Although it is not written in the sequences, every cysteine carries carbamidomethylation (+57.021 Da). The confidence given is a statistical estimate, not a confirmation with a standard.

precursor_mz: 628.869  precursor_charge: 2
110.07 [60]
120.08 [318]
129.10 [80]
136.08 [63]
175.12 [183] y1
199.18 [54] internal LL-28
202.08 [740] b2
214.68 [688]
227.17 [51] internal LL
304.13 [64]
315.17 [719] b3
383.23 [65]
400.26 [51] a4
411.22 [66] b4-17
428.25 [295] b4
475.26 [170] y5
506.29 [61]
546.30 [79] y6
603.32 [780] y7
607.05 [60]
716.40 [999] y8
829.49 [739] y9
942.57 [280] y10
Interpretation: SNLLIIGAGGVSR [confident, 99%]
PTMs: none
Elemental formula: C54H97N17O17
Theoretical neutral mass: 1255.7248 Da
Share of listed intensity explained: 78%
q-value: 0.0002
From protein: Saccharopine dehydrogenase (lys, B9L7P0)
Position in protein: 2-14
Precursor neutral mass: 1255.723 Da
Residues whose order the peaks leave open: S1-N2, G9-S12

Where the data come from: The origin of the sample is Nautilia sp. PV-1. Conditions of this sample: strain: PV-1; material: cells; genome: NZ_CP026530. The proteins were cleaved with trypsin. The experiment used Q Exactive HF as its mass spectrometer.